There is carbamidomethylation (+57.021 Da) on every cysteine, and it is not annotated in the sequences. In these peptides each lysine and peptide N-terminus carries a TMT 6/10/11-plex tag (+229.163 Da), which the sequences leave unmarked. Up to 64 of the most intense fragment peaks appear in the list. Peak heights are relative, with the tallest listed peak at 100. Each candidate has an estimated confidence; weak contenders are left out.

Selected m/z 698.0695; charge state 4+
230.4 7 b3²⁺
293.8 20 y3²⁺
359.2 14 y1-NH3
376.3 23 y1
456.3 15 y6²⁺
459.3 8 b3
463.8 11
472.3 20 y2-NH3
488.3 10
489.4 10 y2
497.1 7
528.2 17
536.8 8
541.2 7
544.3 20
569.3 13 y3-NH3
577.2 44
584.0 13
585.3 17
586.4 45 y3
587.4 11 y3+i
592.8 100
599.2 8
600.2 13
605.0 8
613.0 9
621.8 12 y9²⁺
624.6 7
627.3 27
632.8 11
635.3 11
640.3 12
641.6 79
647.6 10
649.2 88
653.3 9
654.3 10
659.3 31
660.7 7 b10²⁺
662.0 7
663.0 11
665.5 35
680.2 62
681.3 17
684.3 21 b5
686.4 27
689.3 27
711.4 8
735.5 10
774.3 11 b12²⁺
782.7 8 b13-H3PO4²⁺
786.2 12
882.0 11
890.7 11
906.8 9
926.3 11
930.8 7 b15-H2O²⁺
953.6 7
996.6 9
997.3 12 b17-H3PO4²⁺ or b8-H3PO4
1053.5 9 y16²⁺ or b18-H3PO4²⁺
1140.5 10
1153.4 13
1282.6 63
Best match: ASAPQS(ph)DEGS(ph)DIDSEPDLPLK, medium; alternatively ASAPQSDEGS(ph)DIDS(ph)EPDLPLK, very low
Same sequence; the site is what is uncertain.
Observed mass: 2788.249 Da

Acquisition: Biological source: Homo sapiens. The sample: strain: HEK293T; material: cells; extract: phosphopeptide enrichment (Fe-NTA); fraction: 3. The protease here was trypsin. Tandem mass spectra were obtained on Orbitrap Fusion Lumos by means of CID fragmentation. Fragment tolerance: 0.5 m/z.